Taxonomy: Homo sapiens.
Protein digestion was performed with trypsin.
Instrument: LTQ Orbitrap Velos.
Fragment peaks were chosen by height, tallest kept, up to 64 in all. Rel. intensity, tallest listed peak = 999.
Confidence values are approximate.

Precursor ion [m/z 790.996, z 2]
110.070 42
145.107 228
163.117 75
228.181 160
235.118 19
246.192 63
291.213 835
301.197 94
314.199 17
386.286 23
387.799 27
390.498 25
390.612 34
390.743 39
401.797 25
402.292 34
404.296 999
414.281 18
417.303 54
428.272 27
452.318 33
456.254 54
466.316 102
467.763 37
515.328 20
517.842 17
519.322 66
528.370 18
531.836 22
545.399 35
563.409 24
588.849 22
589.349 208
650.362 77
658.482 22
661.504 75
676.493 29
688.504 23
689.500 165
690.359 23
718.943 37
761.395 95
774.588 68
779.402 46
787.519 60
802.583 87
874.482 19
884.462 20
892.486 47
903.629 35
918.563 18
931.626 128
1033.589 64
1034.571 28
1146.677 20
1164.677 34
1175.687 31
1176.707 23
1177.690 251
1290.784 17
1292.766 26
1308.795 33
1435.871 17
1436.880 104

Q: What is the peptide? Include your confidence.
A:
1. (+144.10)-K(+144.10)K(+144.10)LEMDLK(+144.10) | near certain, 99%

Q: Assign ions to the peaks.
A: y1 291.213 | y2 404.296 | y3 519.322 | y4 650.362 | y5 779.402 | y6 892.486 | y7 1164.677 | b1 417.303 | b2 689.500 | b3 802.583 | b4 931.626 | b4^2 466.316 | b5^2 531.836 | b6 1177.690 | b6^2 589.349 | b7 1290.784 | y2-H2O 386.286 | y5-H2O 761.395 | y6-H2O 874.482 | y7-H2O 1146.677 | a2 661.504 | a3 774.588 | a4 903.629 | internal K(+144.10)LE 515.328 | cleaved tag 145.107

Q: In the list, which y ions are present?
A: y1, y2, y3, y4, y5, y6 and y7.

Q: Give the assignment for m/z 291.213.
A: m/z 291.213 is y1: the last residue (K), charge 1+.

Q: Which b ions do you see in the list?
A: b1, b2, b3, b4, b5, b6 and b7.

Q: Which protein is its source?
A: Myosin-9 (MYH9, P35579), residues 1613 to 1620.